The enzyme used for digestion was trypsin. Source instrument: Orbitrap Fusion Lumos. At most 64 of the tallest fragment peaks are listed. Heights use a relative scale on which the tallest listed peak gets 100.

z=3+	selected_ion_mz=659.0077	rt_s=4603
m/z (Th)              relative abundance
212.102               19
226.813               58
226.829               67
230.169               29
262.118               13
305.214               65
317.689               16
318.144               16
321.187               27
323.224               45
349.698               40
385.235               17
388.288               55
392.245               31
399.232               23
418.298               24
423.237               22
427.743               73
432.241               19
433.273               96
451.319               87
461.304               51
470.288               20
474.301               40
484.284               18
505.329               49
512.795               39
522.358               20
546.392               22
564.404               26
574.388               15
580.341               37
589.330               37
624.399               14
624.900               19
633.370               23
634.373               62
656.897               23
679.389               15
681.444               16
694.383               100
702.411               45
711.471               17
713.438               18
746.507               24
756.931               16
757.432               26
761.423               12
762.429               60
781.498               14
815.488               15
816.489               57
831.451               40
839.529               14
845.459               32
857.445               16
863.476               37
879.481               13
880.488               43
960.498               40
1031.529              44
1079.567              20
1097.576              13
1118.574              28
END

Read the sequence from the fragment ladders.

Precursor: m/z 659.0077; charge: 3+; neutral mass: 1974.001 Da.

Here is the y series, read from the C-terminus and starting from water plus a proton (19.018):
y? 474.301: +455.283 = a gap, left open
y? 589.330: +115.029 = D
y? 702.411: +113.081 = L/I
y? 831.451: +129.040 = E
y? 960.498: +129.047 = E
y? 1031.529: +71.031 = A
y? 1118.574: +87.045 = S
Interval from the last y ion to the full peptide (MH+): 856.43 = a gap, left open

Start at 1.007 (a proton) and follow the b series from the N-terminus:
b1 433.273: +432.266 = Q with the terminal +304.21
b2 580.341: +147.068 = F
b3 694.383: +114.042 = N
b4 857.445: +163.062 = Y

That gives [TMTpro]-QFNYSAEELD<gap 455.283>; these steps do not settle the rest. Each L may be isoleucine.

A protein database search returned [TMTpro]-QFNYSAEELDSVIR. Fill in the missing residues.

SVIR accounts for the 455.283 gap (calc. 455.286).
The whole peptide comes to 1974.002 Da, against 1974.001 measured.

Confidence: very strong
Assigned peaks:
y4	474.30
y5	589.33
y6	702.41
y7	831.45
y8	960.50
y9	1031.53
y10	1118.57
b1	433.27
b2	580.34
b3	694.38
b4	857.45
cleaved tag	305.21
Probably mixed in: [TMTpro]-SIEQTFSIIK[TMTpro]PNAM[Oxidation]K[TMTpro]/4 at m/z 659.64, with y1 451.32, b2 505.33, b3 634.37, b4 762.43, b5 863.48, y5 880.49, b7 1097.58